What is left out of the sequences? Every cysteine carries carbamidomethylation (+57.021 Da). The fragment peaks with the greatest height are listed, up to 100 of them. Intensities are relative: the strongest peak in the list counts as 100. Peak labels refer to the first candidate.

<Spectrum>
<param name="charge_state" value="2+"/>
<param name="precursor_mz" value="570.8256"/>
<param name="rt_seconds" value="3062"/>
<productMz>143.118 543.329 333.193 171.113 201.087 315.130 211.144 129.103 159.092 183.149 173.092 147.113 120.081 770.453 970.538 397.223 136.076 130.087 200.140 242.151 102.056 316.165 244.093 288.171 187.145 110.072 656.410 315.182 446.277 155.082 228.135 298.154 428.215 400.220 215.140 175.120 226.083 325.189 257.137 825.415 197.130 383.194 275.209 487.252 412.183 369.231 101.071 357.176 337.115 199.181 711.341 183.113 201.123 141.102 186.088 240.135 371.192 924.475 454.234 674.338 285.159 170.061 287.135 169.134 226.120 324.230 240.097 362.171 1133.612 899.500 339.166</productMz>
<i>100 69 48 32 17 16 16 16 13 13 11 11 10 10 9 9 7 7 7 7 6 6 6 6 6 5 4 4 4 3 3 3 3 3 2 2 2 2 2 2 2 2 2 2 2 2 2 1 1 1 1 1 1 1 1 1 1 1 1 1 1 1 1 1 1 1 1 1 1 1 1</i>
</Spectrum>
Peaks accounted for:
immonium E 102.056
y1-H2O 129.103
y1-NH3 130.087
a2 143.118
y1 147.113
immonium W 159.092
b2 171.113
int AE-CO 173.092
int IP-CO 183.149
int NI-CO 200.140
int AE 201.087
int IP 211.144
int EN-H2O 226.083
int NI 228.135
b3 242.151
int EN 244.093
int AEN 315.130
y2-H2O 315.182
y2-NH3 316.165
int IPI 324.230
int NIP 325.189
y2 333.193
int ENI-H2O 339.166
int ENI 357.176
b4 371.192
int PIW 397.223
int IAEN 428.215
y3 446.277
y4 543.329
y5 656.410
y6 770.453
y7 899.500
y8 970.538
Top hit: GIAENIPIWK - 0.99
Mods: none
Formula: C54H85N13O14
Precursor error: +2.4 ppm
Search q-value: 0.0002
Observed mass: 1139.637 Da
Stretches of unproven order: G1-I2

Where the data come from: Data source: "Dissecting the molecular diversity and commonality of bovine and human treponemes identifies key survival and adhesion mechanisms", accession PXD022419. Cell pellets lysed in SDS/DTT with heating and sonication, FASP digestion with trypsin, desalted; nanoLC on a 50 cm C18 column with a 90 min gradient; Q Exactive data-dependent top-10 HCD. Conditions of this sample: organism: Treponema pedis; material: cell pellet. Proteins were digested with trypsin. The data come from Q Exactive.